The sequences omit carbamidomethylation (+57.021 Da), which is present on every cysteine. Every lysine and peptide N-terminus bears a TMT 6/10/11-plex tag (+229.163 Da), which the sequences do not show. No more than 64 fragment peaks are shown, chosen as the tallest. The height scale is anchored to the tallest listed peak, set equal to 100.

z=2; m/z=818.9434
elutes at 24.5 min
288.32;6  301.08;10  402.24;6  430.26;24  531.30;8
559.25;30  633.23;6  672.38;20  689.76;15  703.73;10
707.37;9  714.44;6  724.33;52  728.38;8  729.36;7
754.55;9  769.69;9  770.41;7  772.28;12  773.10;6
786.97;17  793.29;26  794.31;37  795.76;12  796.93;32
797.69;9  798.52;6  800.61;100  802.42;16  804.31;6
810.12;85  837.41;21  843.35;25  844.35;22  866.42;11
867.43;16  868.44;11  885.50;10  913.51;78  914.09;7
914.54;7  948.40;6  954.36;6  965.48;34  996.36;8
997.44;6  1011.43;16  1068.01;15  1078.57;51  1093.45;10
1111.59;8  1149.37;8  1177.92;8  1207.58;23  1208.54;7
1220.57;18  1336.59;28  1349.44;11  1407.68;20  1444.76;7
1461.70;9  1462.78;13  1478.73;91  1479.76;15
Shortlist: {"AEELQLPTSTYR": "almost certain"}
Mods: only the fixed ones; Molecular formula: C69[13C]4H118N17[15N]O24; Monoisotopic mass: 1635.8671 Da; Error: +3.1 ppm; Intensity explained: 43%; Bond coverage: 8 of 11; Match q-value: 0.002; From protein: Formate-dependent phosphoribosylglycinamide formyltransferase (purT, Q8XCJ9); Order taken from the database: P7-T8, S9-Y11
Assigned peaks:
288.32;6[?]  301.08;10[b1]  402.24;6[a2]  430.26;24[b2]  531.30;8[a3]
559.25;30[b3]  633.23;6[?]  672.38;20[b4]  689.76;15[?]  703.73;10[?]
707.37;9[y6-NH3]  714.44;6[?]  724.33;52[y6]  728.38;8[?]  729.36;7[?]
754.55;9[?]  769.69;9[?]  770.41;7[?]  772.28;12[?]  773.10;6[?]
786.97;17[?]  793.29;26[?]  794.31;37[?]  795.76;12[?]  796.93;32[?]
797.69;9[?]  798.52;6[?]  800.61;100[?]  802.42;16[?]  804.31;6[?]
810.12;85[prec-H2O^2]  837.41;21[y7]  843.35;25[?]  844.35;22[?]  866.42;11[?]
867.43;16[?]  868.44;11[?]  885.50;10[a6]  913.51;78[b6]  914.09;7[?]
914.54;7[?]  948.40;6[y8-NH3]  954.36;6[?]  965.48;34[y8]  996.36;8[?]
997.44;6[?]  1011.43;16[?]  1068.01;15[?]  1078.57;51[y9]  1093.45;10[?]
1111.59;8[b8]  1149.37;8[?]  1177.92;8[?]  1207.58;23[y10]  1208.54;7[y10+i]
1220.57;18[?]  1336.59;28[y11]  1349.44;11[?]  1407.68;20[?]  1444.76;7[b11-H2O]
1461.70;9[?]  1462.78;13[b11]  1478.73;91[?]  1479.76;15[?]

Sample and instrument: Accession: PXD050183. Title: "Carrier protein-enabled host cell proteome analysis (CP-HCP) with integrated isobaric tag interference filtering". Organism(s): Escherichia coli. Sample details: strain: DH5-alpha; material: cell lysate digest; medium: LB broth. Enzyme: trypsin. Instrument = Orbitrap Fusion; fragmentation = CID. Fragment m/z values are accurate only to about 0.5.